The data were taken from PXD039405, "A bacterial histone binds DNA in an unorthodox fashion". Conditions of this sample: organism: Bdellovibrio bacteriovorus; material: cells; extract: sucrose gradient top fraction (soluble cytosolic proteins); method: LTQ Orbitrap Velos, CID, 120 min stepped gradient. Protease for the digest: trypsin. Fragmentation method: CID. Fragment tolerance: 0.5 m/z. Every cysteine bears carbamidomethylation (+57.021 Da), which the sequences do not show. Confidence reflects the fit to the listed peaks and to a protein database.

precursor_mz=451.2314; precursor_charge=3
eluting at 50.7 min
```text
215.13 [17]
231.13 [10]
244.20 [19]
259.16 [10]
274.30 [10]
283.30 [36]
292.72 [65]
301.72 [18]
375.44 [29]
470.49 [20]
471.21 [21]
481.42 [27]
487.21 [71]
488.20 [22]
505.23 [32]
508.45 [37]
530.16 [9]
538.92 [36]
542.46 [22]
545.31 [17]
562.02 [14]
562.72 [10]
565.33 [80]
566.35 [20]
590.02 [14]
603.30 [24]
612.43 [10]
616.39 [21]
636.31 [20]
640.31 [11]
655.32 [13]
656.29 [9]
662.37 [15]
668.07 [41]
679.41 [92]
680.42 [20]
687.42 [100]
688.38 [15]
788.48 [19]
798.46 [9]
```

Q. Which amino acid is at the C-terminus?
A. The residue is lysine (K).

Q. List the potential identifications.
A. QFDNPANPAIHK (99%)

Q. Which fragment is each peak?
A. y6 (679.41); y5 (565.33); b4-H2O (487.21); y10++ (538.92); y8+++ or y5++ (283.30); b4 (505.23); y9++ (481.42); b11++ or y11-H2O++ (603.30); y6 13C (680.42); y5 13C (566.35); b6-H2O (655.32); y11++ (612.43); b2-NH3 (259.16)

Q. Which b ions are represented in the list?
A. b4.

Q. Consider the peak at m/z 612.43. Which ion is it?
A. For m/z 612.43, the assignment is y11++: the last 11 residues (FDNPANPAIHK), charge 2+.